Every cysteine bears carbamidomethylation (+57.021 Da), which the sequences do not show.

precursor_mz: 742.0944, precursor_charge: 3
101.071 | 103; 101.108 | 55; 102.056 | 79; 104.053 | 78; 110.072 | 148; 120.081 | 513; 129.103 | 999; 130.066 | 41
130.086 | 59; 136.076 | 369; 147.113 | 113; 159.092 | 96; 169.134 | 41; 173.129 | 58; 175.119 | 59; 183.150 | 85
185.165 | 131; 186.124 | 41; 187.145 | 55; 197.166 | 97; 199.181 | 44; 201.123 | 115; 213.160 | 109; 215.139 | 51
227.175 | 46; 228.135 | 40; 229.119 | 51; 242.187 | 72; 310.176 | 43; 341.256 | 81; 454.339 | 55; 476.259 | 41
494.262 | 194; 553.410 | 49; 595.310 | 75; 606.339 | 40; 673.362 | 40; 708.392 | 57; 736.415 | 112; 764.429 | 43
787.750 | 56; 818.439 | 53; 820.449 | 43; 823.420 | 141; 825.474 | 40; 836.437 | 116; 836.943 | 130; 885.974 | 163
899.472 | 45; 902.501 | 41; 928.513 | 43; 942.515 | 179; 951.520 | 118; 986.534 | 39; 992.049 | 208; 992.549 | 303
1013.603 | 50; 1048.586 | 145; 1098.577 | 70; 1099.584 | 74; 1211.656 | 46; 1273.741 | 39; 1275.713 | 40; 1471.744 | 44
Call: KLVIVSLMELFKDITPSYK (prob. 0.99)
Modifications: none
Formula: C105H174N22O28S
Cleavages seen: 15 of 18
Residues the ladder does not order: S6-L7, M8-E9, P16-S17
Fragment ions:
a1	101.108
imm E	102.056
imm M	104.053
imm F	120.081
y1-H2O	129.103
y1-NH3	130.086
imm Y	136.076
y1	147.113
internal-SL-CO	173.129
internal-LV-CO	185.165
internal-IT-CO	187.145
internal-SL	201.123
internal-LV	213.160
internal-IT	215.139
internal-DI	229.119
b2	242.187
y2	310.176
b3	341.256
b4	454.339
y8++	476.259
y4	494.262
b5	553.410
y5	595.310
y10++	606.339
y6	708.392
precursor-NH3+++	736.415
y7	823.420
y14++	836.437
y14++ isotope	836.943
y15++	885.974
y16++	942.515
y8	951.520
y17++	992.049
y17++ isotope	992.549
b9	1013.603
y18++	1048.586
y9	1098.577
y9 isotope	1099.584
y10	1211.656
b11	1273.741
y12	1471.744

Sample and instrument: Sample: Homo sapiens. Recorded for this sample: extract: K-GG peptide immunoprecipitation; treatment: none. Digestion: trypsin. The technique used to fragment the peptides was HCD.